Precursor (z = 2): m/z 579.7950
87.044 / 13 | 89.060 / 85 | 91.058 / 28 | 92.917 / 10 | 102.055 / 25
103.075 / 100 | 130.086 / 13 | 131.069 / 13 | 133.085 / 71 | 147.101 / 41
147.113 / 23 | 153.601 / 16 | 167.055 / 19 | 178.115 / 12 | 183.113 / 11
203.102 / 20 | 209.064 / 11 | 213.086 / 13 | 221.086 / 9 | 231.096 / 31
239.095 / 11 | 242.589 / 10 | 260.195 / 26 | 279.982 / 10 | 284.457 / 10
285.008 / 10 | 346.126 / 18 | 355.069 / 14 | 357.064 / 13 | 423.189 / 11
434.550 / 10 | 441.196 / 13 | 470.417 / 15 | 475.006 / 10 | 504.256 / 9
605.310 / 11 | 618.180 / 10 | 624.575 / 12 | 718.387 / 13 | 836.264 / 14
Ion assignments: 147.113 [y1], 260.195 [y2], 504.256 [y4], 605.310 [y5], 718.387 [y6], 441.196 [b4], 130.086 [y1-17], 423.189 [b4-18], 183.113 [a2], 102.055 [immonium E]
Best match: (pyro)-QVTELTEDIK
Conf.: strong
Runners-up: none found
PTMs: cyclisation to pyroglutamate on the N-terminus
Elemental formula: C50H83N11O20
Calculated monoisotopic mass: 1157.5816 Da
Precursor error: -5.3 ppm
Intensity explained: 19%
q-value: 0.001
From protein: Hypoxanthine phosphoribosyltransferase (hpt, A0A0K2GBF0)
Protein's organism: Nitrospira moscoviensis
Observed mass: 1157.575 Da

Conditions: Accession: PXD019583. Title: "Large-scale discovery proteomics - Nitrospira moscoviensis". Organism of origin: Nitrospira moscoviensis. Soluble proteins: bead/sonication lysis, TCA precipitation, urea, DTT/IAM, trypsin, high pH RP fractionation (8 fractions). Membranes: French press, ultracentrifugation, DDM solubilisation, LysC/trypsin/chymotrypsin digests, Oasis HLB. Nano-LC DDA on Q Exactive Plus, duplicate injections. Sample conditions: run type: fraction series; strain: M-1; genome: NZ_CP011801.1; material: cells; medium: NOB mineral salts medium with nitrite; setting: membrane bioreactor, steady state; extract: soluble protein fraction, high pH reversed-phase fractionated; fraction: high pH fraction 1. Enzymatic digestion was performed using trypsin.